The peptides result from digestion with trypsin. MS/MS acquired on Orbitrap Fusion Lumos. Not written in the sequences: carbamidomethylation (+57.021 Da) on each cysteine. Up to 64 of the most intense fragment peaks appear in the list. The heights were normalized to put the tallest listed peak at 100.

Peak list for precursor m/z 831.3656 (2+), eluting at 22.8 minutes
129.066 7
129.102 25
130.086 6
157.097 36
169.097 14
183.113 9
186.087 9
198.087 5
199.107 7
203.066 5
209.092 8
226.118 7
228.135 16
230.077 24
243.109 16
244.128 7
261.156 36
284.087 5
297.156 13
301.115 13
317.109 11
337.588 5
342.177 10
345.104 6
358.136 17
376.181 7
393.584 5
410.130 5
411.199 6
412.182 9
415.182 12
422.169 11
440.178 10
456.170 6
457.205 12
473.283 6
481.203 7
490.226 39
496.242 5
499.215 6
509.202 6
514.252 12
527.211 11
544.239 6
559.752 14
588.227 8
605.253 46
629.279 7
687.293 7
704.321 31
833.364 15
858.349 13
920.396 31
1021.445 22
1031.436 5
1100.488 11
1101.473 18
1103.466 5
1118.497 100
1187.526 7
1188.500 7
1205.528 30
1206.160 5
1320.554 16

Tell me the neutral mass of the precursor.
Taking the proton mass 1.00728 off the m/z and then multiplying by 2 gives 1660.717 Da.

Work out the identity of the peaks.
[(261.156, "y2"), (376.181, "y3"), (490.226, "y4"), (605.253, "y5"), (704.321, "y6"), (833.364, "y7"), (920.396, "y8"), (1021.445, "y9"), (1118.497, "y10"), (559.752, "y10++"), (1205.528, "y11"), (1320.554, "y12"), (157.097, "b2"), (228.135, "b3"), (342.177, "b4"), (457.205, "b5"), (544.239, "b6"), (130.086, "y1-NH3"), (244.128, "y2-NH3"), (588.227, "y5-NH3"), (687.293, "y6-NH3"), (1100.488, "y10-H2O"), (1101.473, "y10-NH3"), (1187.526, "y11-H2O"), (1188.500, "y11-NH3"), (440.178, "b5-NH3"), (527.211, "b6-NH3"), (129.102, "a2"), (129.066, "internal-GA"), (186.087, "internal-AN"), (199.107, "internal-PT"), (203.066, "internal-DS"), (230.077, "internal-ND"), (243.109, "internal-GAN"), (301.115, "internal-AND"), (317.109, "internal-NDS"), (345.104, "internal-DND"), (358.136, "internal-GAND"), (415.182, "internal-PTSQ[Deamidated]"), (514.252, "internal-PTSQ[Deamidated]V"), (629.279, "internal-PTSQ[Deamidated]VD")]

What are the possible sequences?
{"VGANDSPTSQ[Deamidated]VDNDNK": "secure"}

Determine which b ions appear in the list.
b2, b3, b4, b5 and b6.

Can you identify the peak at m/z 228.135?
The m/z 228.135 peak is b3, meaning the first 3 residues (VGA), charge 1+.

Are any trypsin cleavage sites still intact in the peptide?
Missed sites: 0.